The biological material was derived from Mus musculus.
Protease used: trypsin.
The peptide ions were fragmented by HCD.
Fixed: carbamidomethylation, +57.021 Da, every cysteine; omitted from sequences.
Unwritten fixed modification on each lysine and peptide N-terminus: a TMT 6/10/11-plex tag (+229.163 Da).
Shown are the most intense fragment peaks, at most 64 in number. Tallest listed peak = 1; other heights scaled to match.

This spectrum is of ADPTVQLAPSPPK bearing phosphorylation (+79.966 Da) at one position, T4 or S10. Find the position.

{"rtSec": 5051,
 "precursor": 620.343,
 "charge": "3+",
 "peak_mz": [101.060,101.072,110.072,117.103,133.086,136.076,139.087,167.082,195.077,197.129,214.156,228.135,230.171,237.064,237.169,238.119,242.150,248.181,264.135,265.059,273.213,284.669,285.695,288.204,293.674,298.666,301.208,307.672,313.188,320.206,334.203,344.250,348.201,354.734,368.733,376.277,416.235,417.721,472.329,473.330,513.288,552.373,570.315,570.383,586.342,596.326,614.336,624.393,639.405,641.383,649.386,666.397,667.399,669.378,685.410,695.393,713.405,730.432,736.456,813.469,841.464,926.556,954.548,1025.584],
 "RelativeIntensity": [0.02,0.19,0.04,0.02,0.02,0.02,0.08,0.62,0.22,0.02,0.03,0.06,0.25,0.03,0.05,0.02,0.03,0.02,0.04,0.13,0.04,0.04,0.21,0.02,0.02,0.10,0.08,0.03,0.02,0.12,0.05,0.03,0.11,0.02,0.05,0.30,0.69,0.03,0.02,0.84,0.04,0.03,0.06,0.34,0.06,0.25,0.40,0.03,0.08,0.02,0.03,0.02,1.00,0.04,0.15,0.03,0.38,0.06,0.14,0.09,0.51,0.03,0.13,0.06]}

The modification must be on S10, not on T4, to fit b5 at 713.405, b6 at 841.464 and b7 at 954.548. The modified site is S10, giving ADPTVQLAPS[Phospho]PPK.

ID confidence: 0.99
Ions assigned: y2 473.330 | b2 416.235 | b6 841.464 | b4 614.336 | b5 713.405 | y3 570.383 | y1 376.277 | tag ion 230.171 | b4-H2O 596.326 | y3^2+ 285.695 | imm Q 101.072 | a5 685.410 | y5-H3PO4 736.456 | b7 954.548 | int(PS[Phospho]) 265.059 | y4-H3PO4^2+ 320.206 | a6 813.469 | y4-H3PO4 639.405 | b1 301.208 | a4 586.342 | int(VQ) 228.135 | b8 1025.584 | y2^2+ 237.169 | y5-H3PO4^2+ 368.733 | a1 273.213 | b3 513.288 | y3-H2O 552.373 | b5-H2O 695.393 | y5^2+ 417.721 | a7 926.556 | int(QL) 242.150 | int(PS[Phospho]-CO) 237.064 | int(QL-CO) 214.156 | int(QLA) 313.188